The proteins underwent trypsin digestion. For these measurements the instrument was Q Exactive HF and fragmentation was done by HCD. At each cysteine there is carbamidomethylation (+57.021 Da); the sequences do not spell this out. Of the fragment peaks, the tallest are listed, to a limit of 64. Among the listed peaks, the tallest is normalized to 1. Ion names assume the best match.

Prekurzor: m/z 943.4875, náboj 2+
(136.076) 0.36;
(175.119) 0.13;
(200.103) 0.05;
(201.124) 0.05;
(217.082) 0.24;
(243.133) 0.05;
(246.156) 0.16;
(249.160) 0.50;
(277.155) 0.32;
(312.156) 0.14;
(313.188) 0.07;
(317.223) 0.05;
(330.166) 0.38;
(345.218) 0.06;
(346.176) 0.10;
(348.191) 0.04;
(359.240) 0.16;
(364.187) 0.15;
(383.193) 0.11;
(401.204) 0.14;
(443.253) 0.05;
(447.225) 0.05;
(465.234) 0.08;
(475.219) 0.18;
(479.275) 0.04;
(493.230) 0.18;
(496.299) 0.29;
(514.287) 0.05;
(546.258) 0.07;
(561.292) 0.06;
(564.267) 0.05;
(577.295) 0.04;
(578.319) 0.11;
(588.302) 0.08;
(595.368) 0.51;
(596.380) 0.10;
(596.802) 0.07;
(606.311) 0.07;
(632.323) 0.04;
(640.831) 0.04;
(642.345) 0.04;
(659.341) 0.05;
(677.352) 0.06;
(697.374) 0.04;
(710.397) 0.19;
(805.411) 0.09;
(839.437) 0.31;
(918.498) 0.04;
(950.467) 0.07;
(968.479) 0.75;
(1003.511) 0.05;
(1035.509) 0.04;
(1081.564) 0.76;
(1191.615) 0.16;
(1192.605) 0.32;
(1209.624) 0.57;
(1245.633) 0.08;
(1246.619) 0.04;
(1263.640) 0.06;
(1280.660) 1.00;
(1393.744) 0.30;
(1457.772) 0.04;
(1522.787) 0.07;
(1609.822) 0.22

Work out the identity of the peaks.
imm. Y 136.076, y1 175.119, int(AQ) 200.103, int(LS) 201.124, int(SE) 217.082, int(EL) 243.133, y2 246.156, a2 249.160, b2 277.155, int(LSE-H2O) 312.156, int(LAQ) 313.188, int(LSE) 330.166, b3-H2O 346.176, y3 359.240, b3 364.187, int(SELA) 401.204, int(LSEL) 443.253, a4 465.234, b4-H2O 475.219, y4-NH3 479.275, b4 493.230, y4 496.299, a5 578.319, b5-H2O 588.302, y5 595.368, y10-NH3++ 596.802, b5 606.311, y11-NH3++ 632.323, y11++ 640.831, b6-H2O 659.341, b6 677.352, y12++ 697.374, y6 710.397, b7 805.411, y7 839.437, b8 918.498, y8-H2O 950.467, y8 968.479, y9 1081.564, y10-H2O 1191.615, y10-NH3 1192.605, y10 1209.624, y11-NH3 1263.640, y11 1280.660, y12 1393.744, y13 1522.787, y14 1609.822

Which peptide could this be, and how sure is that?
YLSELAQLEEDVHLAR, probability 0.99

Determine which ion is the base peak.
The ion y11 gives the peak at m/z 1280.660; it corresponds to the last 11 residues (AQLEEDVHLAR), charge 1+.